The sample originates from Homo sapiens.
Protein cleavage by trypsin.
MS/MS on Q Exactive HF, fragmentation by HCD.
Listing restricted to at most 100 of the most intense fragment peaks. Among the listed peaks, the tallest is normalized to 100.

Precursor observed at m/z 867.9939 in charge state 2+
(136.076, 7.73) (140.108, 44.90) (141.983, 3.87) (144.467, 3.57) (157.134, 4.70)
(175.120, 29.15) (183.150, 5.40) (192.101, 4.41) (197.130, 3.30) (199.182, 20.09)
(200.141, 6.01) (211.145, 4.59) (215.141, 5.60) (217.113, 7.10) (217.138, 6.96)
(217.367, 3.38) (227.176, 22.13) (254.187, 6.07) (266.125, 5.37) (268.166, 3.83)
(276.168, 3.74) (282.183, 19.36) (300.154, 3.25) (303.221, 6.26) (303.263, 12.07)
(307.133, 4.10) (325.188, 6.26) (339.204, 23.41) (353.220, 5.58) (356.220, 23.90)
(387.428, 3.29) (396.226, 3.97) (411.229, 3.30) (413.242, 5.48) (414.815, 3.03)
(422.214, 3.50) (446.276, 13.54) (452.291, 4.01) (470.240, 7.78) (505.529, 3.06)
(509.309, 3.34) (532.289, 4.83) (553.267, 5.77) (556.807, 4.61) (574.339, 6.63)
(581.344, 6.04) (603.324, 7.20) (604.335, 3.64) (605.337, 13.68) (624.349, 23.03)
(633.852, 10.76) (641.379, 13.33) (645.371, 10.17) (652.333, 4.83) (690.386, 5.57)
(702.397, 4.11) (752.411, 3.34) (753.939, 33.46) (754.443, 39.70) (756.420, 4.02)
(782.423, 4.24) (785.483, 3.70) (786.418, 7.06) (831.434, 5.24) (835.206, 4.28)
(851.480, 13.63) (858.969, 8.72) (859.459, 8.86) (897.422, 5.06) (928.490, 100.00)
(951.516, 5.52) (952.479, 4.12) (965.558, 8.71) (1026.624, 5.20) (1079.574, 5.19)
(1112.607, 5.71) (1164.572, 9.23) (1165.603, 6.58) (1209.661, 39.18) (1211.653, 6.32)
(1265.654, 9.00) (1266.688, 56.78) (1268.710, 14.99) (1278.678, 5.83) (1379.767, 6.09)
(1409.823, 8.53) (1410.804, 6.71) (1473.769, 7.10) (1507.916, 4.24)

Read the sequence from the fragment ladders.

Precursor neutral mass is 1733.973 Da (m/z 867.9939, charge state 2+).

y ladder, read from the C-terminal end, beginning with water plus a proton (19.018):
y1 175.120: +156.102 = R
y2 276.168: +101.048 = T
y4 532.289: +256.121 = a mass that would fit Q + Q
y5 603.324: +71.035 = A
y6 702.397: +99.073 = V
y7 831.434: +129.037 = E
y8 928.490: +97.056 = P
y? 1112.607: +184.117 = a mass that would fit A + L/I
y? 1209.661: +97.054 = P
y? 1266.688: +57.027 = G
y? 1379.767: +113.079 = L/I
Beyond the last y ion, up to the whole peptide (MH+): 355.21 = a gap (residues unknown)

With a proton (1.007) as the starting point, the b ladder from the N-terminus reads:
b2 227.176: +226.169 = a mass that would fit L/I + L/I
b3 356.220: +129.044 = E

These steps get as far as (226.169 Da)ELGP(184.117 Da)PEVA(256.121 Da)TR, leaving the gaps open. Leu and Ile weigh the same, so both are written L.

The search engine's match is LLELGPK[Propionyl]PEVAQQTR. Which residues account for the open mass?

LL weighs 226.168, for the gap of 226.169.
K[Propionyl] weighs 184.121, for the gap of 184.117.
QQ weighs 256.117, for the gap of 256.121.
Calculated mass 1733.968 Da; observed 1733.973 Da.

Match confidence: probable
Ions assigned: 175.120 -> y1, 199.182 -> a2, 227.176 -> b2, 268.166 -> internal-LGP, 276.168 -> y2, 300.154 -> internal-ELG, 339.204 -> internal-GPK[Propionyl], 356.220 -> b3, 411.229 -> internal-K[Propionyl]PE, 413.242 -> internal-LELG, 452.291 -> internal-LGPK[Propionyl], 532.289 -> y4, 556.807 -> y9^2+, 603.324 -> y5, 605.337 -> y10^2+, 633.852 -> y11^2+, 690.386 -> y12^2+, 702.397 -> y6, 831.434 -> y7, 928.490 -> y8, 1112.607 -> y9, 1209.661 -> y10, 1266.688 -> y11, 1379.767 -> y12